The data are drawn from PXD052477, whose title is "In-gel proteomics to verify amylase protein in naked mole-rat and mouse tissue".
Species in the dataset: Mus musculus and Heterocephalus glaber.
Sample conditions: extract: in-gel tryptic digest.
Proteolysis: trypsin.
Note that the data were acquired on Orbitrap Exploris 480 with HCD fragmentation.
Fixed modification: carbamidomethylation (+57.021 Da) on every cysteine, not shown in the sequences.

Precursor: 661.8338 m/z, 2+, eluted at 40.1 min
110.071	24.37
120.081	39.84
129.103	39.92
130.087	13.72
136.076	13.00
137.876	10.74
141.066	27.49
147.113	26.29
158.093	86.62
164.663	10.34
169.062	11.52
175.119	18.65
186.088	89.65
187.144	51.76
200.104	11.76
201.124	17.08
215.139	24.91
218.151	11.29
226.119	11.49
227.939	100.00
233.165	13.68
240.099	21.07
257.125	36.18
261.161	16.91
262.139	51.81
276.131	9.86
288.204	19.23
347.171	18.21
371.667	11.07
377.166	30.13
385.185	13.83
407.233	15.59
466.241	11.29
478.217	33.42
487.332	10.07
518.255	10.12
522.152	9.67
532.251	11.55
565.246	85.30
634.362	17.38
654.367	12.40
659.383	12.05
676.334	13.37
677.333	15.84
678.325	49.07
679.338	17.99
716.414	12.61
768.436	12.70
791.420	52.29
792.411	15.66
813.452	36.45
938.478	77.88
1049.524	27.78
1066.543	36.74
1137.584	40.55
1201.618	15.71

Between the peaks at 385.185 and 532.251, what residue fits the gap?
The difference is 147.066, which corresponds to phenylalanine (F), residue mass 147.068.

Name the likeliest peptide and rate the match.
* NAAQFLLSTN[Deamidated]DK [near certain]

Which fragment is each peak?
ion	m/z
imm(F)	120.081
y1-H2O	129.103
y1-NH3	130.087
y1	147.113
a2	158.093
b2-NH3	169.062
b2	186.088
int(AQ)	200.104
int(LS)	201.124
int(FL-CO)	233.165
b3-NH3	240.099
b3	257.125
int(FL)	261.161
y2	262.139
int(AQF)	347.171
y3	377.166
b4	385.185
y4	478.217
b5	532.251
y5	565.246
y6	678.325
y7	791.420
y8	938.478
y9-NH3	1049.524
y9	1066.543
y10	1137.584